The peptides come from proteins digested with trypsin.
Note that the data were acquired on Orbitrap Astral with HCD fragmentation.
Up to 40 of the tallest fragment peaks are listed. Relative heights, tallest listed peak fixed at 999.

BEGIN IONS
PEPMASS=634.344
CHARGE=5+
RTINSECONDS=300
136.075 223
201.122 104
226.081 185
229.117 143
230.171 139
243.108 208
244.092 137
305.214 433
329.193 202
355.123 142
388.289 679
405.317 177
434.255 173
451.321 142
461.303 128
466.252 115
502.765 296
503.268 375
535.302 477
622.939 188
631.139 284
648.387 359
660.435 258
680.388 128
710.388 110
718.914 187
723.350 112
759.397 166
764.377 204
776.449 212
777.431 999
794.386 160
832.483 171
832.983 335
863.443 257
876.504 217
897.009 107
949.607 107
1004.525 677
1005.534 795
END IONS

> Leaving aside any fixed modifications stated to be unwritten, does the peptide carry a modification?
Yes, this peptide carries a TMTpro tag on the N-terminus and a TMTpro tag on K14.

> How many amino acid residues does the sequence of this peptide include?
23 residues.

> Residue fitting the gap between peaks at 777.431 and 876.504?
The separation is 99.073, consistent with valine (V) at residue mass 99.068.

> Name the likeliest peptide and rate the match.
[+304.2071]-ETLEVENQQEGGLK[+304.2071]PLAQEHGPR, firm, 99%

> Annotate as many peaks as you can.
[(201.122, "int EV-CO"), (226.081, "int EN-H2O"), (229.117, "int EV"), (243.108, "int NQ"), (244.092, "int EN"), (305.214, "intact tag"), (329.193, "y3"), (434.255, "b1"), (466.252, "y4"), (502.765, "y9 2+"), (503.268, "y9 2+ iso1"), (535.302, "b2"), (648.387, "b3"), (660.435, "int GGLK[+304.2071]"), (718.914, "y10 2+"), (723.350, "y6"), (777.431, "b4"), (794.386, "y7"), (832.483, "y13 2+"), (832.983, "y13 2+ iso1"), (876.504, "b5"), (897.009, "y14 2+"), (1004.525, "y9"), (1005.534, "b6")]

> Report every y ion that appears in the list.
y3, y4, y6, y7, y9, y10, y13 and y14.